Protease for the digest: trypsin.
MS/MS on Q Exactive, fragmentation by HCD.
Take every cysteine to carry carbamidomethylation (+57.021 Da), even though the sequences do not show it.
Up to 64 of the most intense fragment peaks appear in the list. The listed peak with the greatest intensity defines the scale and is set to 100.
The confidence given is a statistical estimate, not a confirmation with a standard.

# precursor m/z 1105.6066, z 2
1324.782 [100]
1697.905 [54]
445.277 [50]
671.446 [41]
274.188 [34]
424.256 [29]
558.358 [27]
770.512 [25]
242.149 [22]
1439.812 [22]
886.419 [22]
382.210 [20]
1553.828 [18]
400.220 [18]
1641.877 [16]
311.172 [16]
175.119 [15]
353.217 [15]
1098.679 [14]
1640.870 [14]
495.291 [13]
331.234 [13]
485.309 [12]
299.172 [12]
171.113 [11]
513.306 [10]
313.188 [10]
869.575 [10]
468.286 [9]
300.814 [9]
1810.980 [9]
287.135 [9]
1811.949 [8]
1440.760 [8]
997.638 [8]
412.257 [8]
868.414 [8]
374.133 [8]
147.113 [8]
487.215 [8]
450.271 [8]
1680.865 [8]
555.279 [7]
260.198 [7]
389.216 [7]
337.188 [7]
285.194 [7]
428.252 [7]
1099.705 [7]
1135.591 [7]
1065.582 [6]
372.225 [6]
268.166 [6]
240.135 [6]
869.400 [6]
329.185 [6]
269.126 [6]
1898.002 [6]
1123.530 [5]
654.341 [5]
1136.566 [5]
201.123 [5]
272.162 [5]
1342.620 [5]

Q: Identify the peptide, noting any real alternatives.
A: LGAASLGSNDPETQVVLINAIK - 99%

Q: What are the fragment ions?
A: 147.113: y1; 260.198: y2; 331.234: y3; 445.277: y4; 558.358: y5; 671.446: y6; 770.512: y7; 869.575: y8; 997.638: y9; 1098.679: y10; 1324.782: y12; 1439.812: y13; 1553.828: y14; 1640.870: y15; 1697.905: y16; 1810.980: y17; 1898.002: y18; 171.113: b2; 242.149: b3; 313.188: b4; 400.220: b5; 513.306: b6; 886.419: b10; 428.252: y4-NH3; 1680.865: y16-NH3; 382.210: b5-H2O; 495.291: b6-H2O; 868.414: b10-H2O; 869.400: b10-NH3; 285.194: a4; 372.225: a5; 485.309: a6; 201.123: int. SL; 272.162: int. ASL; 287.135: int. GAAS; 299.172: int. INA; 374.133: int. GSND; 412.257: int. LINA; 555.279: int. PETQV; 654.341: int. PETQVV; 1641.877: y15 isotope

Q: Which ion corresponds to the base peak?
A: The signal at m/z 1324.782 is annotated y12: the last 12 residues (PETQVVLINAIK), charge 1+.

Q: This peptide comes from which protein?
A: Talin 2 (Tln2, D3ZA84), residues 2067 to 2088; number of other genes with the same peptide: 1.

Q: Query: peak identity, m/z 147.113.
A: Identity of m/z 147.113: y1 - the last residue (K), charge 1+.

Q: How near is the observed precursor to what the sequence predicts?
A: Against the calculated m/z of 1105.6050, the error is +1.5 ppm.